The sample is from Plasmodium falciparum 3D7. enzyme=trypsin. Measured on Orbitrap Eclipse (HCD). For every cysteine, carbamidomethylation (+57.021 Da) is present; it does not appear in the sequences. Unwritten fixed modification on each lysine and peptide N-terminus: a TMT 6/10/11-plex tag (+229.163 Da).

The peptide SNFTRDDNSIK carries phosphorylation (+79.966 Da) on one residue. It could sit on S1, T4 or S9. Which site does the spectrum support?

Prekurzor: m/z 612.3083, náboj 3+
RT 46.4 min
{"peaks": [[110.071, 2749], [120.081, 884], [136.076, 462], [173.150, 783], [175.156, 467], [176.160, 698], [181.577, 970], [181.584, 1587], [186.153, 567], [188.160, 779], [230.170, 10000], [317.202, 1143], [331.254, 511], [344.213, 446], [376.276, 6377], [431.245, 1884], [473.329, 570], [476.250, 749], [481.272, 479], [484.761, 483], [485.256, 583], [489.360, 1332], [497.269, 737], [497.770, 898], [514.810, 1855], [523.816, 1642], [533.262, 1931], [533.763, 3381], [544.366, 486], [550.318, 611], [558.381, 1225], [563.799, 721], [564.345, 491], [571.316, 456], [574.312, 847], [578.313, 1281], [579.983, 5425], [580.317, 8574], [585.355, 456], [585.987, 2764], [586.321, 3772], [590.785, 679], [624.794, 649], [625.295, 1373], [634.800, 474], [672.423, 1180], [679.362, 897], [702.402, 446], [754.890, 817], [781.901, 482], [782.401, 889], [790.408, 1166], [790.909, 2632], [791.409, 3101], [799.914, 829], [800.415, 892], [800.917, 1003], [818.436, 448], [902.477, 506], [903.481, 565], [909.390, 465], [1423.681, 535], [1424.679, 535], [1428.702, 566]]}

Site: S9. Peptide: SNFTRDDNS(ph)IK. Judged by b7^2 at 533.262 and b4 at 679.362, the fit is to S9 and not to T4. It is S9, and not S1, that fits b2 at 431.245, b7^2 at 533.262 and b3 at 578.313.

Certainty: near certain, 99%
Assigned peaks: 120.081 is imm. F | 230.170 is cleaved tag | 317.202 is b1 | 376.276 is y1 | 431.245 is b2 | 489.360 is y2 | 533.262 is b7^2 | 550.318 is a3 | 558.381 is y3-H3PO4 | 578.313 is b3 | 580.317 is y8-H3PO4^2 | 624.794 is b9-H3PO4^2 | 672.423 is y4-H3PO4 | 679.362 is b4 | 818.436 is b5-NH3 | 902.477 is y6-H3PO4 | 903.481 is y6-H3PO4 iso1